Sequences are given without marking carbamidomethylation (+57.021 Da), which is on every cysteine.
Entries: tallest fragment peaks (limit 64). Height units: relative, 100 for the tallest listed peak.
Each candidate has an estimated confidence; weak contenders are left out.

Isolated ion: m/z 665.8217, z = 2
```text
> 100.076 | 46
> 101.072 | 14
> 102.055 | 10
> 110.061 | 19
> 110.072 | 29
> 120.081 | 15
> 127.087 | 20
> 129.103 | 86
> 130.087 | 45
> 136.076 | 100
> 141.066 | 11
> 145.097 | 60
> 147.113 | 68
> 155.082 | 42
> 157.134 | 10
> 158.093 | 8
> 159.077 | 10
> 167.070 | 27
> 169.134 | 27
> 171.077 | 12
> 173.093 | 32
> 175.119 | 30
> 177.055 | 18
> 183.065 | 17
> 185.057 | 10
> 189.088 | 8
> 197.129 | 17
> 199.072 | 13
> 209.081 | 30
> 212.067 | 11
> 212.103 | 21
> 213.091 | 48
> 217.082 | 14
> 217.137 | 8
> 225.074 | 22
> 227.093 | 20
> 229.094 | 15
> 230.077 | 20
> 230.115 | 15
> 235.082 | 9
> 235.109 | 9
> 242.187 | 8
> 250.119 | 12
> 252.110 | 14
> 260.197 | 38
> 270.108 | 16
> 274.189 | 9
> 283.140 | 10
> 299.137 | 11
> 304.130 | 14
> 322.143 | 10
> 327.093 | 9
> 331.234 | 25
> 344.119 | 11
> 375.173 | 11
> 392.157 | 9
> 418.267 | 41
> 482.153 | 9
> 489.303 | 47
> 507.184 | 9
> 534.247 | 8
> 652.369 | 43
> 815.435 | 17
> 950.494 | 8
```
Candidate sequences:
  ATDNNYYASALK [99%]
Modifications: none
Molecular formula: C58H87N15O21
Monoisotopic mass: 1329.6201 Da
Share of listed intensity explained: 53%
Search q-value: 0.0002
Measured neutral mass: 1329.629 Da
Residues the ladder does not order: A1-T2, D3-N5
Fragment ions:
ion	m/z
imm Y	136.076
y1-H2O	129.103
y1	147.113
a2	145.097
y5	489.303
y1-NH3	130.087
y6	652.369
b2-H2O	155.082
y4	418.267
y2	260.197
b2	173.093
y3	331.234
internal ASA-H2O	212.103
y7	815.435
b3-H2O	270.108
internal ASA	230.115
internal YAS-H2O	304.130
internal DNN	344.119
internal YAS	322.143
internal NNY	392.157
internal DNNY	507.184
y2-H2O	242.187

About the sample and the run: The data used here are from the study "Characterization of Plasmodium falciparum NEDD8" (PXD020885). Species sampled: Saccharomyces cerevisiae. Sample details: strain: BY4741; material: anti-HA immunoprecipitate of cell lysate; genotype: rub1 deletion expressing HA-tagged P. falciparum NEDD8; treatment: anti-HA immunoprecipitation; medium: YPD; extract: in-gel tryptic digest. The protein sample was treated with trypsin for digestion. Spectra were acquired by HCD fragmentation; the instrument was Q Exactive HF.